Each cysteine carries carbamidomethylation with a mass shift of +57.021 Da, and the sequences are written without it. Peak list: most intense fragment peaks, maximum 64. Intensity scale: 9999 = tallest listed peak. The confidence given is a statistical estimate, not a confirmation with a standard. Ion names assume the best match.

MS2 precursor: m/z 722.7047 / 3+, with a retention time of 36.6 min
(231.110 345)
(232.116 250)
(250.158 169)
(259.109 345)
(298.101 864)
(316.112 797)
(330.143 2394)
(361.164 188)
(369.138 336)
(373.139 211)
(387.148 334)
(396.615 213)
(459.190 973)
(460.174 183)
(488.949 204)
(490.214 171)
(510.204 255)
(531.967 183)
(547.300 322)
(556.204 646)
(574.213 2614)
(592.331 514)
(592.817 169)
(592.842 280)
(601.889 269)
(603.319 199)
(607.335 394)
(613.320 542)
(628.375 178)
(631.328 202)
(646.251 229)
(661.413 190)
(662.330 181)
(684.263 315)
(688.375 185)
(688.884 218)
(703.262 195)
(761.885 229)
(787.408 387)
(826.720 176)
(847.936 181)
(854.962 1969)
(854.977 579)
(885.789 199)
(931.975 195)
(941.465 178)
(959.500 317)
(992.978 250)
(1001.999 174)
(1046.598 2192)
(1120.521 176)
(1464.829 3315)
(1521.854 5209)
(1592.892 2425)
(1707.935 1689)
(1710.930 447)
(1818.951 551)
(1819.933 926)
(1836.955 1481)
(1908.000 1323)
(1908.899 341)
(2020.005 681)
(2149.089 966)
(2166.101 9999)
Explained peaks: 231.11 [a2], 259.11 [b2], 298.10 [AED-H2O internal], 316.11 [AED internal], 330.14 [b3], 459.19 [b4], 556.20 [b5-H2O], 574.21 [b5], 592.33 [y10++], 684.26 [b7-H2O], 1002.00 [b19-NH3++], 1046.60 [y9], 1120.52 [b11], 1464.83 [y13], 1521.85 [y14], 1592.89 [y15], 1707.94 [y16], 1818.95 [y17-H2O], 1819.93 [y17-NH3], 1836.96 [y17], 1908.00 [y18], 2020.01 [b19], 2166.10 [precursor]
Leading candidate: (pyro)-QFAEDAGPLAHPVRPSSYLK
Probability correct: 90%
Formula: C99H148N26O29 | Calculated mass: 2165.0906 Da | Mass error: +0.8 ppm | Share of listed intensity explained: 76% | Bonds covered: 9 of 19 | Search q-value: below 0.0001 | Protein match: Aminopeptidase N (pepN, P37893) | Position in protein: 354-373 | Precursor neutral mass: 2165.092 Da

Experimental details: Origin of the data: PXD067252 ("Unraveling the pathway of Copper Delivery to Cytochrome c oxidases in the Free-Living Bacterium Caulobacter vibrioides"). Biological source: Caulobacter vibrioides NA1000. Conditions of this sample: strain: NA1000; material: whole cells. Enzyme used for proteolysis: trypsin. Acquisition was done on timsTOF Pro.